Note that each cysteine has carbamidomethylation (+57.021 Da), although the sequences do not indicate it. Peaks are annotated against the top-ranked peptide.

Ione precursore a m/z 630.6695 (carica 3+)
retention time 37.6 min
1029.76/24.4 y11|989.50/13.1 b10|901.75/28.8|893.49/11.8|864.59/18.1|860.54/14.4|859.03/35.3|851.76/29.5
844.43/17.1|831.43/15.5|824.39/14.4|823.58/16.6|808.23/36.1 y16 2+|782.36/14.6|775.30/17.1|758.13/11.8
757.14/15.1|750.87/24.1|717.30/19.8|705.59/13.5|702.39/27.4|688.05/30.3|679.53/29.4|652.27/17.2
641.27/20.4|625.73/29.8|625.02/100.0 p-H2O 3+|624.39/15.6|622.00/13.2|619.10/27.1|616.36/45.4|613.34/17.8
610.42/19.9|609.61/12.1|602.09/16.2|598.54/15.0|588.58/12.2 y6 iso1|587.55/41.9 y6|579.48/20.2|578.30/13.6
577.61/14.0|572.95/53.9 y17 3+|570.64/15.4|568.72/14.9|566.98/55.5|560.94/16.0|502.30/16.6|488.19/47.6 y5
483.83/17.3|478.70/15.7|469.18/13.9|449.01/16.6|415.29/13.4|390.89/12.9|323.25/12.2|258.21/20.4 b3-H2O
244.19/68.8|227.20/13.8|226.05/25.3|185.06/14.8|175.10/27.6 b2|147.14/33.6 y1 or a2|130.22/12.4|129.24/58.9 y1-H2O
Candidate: SSTTDKIKGAANEVAGNVK, confident
Molecular formula: C78H136N24O30
Precursor mass error: +0.7 ppm
Intensity explained: 31%
Organism: Methylorubrum extorquens
Observed mass: 1888.987 Da

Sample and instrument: The sample is from Methylorubrum extorquens PA1. Recorded for this sample: strain: PA1; material: bacterial cells. Proteins were digested with trypsin. Precursors were fragmented using HCD; instrument: Orbitrap Fusion. Low-resolution MS/MS; allow 0.5 m/z on fragment masses.